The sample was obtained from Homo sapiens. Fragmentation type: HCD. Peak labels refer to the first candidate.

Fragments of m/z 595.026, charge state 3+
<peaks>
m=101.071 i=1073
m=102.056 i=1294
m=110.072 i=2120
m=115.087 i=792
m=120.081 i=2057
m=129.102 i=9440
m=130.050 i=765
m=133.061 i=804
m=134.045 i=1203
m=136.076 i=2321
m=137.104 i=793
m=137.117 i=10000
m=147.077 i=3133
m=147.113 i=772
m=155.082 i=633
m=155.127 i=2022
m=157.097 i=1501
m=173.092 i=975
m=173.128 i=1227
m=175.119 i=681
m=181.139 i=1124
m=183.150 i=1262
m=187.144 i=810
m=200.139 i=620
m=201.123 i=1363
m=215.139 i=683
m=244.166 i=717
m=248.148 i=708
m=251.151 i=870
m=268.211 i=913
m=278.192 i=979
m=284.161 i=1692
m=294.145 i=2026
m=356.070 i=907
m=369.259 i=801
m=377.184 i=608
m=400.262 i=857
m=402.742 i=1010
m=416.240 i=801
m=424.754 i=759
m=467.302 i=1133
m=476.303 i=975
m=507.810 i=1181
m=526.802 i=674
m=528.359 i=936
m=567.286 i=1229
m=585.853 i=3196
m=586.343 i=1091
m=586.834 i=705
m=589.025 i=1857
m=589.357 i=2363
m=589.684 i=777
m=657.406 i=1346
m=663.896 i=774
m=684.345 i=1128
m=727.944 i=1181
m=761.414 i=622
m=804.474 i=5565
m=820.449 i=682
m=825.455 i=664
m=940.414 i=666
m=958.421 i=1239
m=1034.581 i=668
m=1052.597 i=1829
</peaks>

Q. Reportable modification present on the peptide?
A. No modifications to list.

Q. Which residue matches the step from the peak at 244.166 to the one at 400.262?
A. For a gap of 156.096, the match is arginine (R), with residue mass 156.101.

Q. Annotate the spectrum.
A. {"147.113": "y1 +K", "244.166": "y2 +P", "400.262": "y3 +R", "528.359": "y4 +K", "657.406": "y5 +E", "804.474": "y6 +F", "402.742": "y6(2+)", "507.810": "y8(2+) +PL", "663.896": "y11(2+) +VVN", "727.944": "y12(2+) +K", "129.102": "y1-H2O", "424.754": "b8-H2O(2+)", "102.056": "a1", "173.092": "a2", "589.025": "p-H2O(3+)", "589.357": "p-NH3(3+)", "120.081": "immonium F"}

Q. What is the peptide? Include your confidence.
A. EAKKVVNPLFEKRPK (prob. 0.99)